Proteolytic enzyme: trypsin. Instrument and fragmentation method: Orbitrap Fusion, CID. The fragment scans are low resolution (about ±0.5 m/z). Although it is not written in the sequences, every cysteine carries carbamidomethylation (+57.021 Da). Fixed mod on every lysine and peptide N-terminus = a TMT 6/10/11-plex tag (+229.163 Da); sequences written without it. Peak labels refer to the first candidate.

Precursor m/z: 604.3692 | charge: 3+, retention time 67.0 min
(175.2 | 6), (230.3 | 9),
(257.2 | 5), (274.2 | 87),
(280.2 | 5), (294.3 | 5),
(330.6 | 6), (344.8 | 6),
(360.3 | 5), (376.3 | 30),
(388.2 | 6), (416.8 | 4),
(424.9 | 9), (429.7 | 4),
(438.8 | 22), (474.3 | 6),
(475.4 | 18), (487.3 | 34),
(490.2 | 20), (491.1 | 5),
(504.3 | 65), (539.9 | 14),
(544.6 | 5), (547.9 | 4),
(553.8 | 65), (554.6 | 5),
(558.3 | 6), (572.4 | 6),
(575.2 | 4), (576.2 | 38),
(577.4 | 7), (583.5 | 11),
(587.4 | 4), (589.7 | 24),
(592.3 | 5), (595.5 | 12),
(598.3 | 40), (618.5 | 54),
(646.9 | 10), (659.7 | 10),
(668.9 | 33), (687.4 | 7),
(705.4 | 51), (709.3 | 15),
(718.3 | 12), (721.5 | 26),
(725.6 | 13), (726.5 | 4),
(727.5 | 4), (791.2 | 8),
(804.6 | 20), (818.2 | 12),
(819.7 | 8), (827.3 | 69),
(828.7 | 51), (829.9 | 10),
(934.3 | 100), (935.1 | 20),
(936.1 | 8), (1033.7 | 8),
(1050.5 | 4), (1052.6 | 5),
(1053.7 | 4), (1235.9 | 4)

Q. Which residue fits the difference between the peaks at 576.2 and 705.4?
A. That is a gap of 129.2, so it matches glutamate (E) (residue mass 129.0).

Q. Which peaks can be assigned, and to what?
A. y1 +K (376.3), y2 +V (475.4), y3 +T (576.2), y4 +E (705.4), y5 +V (804.6), b1 +K (587.4), b1^2 (294.3), b2^2 +T (344.8), b3^2 +S (388.2), b4^2 +T (438.8), b5^2 +M (504.3), b6^2 +V (553.8), b7^2 +E (618.5), b8^2 +T (668.9), b9^2 +V (718.3), y3-H2O (558.3), y4-H2O (687.4), b9-H2O^2 (709.3), precursor-H2O^3 (598.3), y3 isotope (577.4)

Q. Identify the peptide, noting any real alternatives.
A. KTSTMVETVK
Est. probability: 99%